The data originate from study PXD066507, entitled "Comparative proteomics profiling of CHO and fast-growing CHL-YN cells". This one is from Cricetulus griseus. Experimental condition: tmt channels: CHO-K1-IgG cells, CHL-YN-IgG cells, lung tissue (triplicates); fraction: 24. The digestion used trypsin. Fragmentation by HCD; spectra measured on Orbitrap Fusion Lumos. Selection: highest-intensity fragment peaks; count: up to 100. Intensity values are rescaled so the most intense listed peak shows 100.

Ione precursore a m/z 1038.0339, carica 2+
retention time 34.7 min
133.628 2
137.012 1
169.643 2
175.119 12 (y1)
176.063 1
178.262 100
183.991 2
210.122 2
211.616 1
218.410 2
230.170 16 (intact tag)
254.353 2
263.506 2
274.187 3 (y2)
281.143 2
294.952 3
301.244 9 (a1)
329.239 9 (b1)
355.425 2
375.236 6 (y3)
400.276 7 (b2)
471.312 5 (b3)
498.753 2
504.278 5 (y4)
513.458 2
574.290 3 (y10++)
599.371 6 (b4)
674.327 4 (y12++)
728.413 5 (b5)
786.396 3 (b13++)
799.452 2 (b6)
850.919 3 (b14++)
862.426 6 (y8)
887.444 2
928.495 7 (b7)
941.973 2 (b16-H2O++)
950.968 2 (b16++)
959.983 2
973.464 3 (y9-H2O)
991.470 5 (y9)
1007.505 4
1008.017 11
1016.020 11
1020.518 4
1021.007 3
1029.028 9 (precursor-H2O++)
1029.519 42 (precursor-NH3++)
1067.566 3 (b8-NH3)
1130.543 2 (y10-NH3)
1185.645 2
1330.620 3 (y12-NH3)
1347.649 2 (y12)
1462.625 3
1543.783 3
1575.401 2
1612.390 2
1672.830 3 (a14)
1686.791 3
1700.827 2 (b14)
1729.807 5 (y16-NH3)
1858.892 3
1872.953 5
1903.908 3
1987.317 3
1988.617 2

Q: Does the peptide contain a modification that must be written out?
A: Yes. To be listed: a TMT 6/10/11-plex tag on the N-terminus.

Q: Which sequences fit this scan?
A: [+229.1629]-VAAQEAEREGATEETVR, probability 0.99

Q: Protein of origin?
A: Methylthioribose-1-phosphate isomerase (Mri1, G3HCZ4), residues 106 to 122.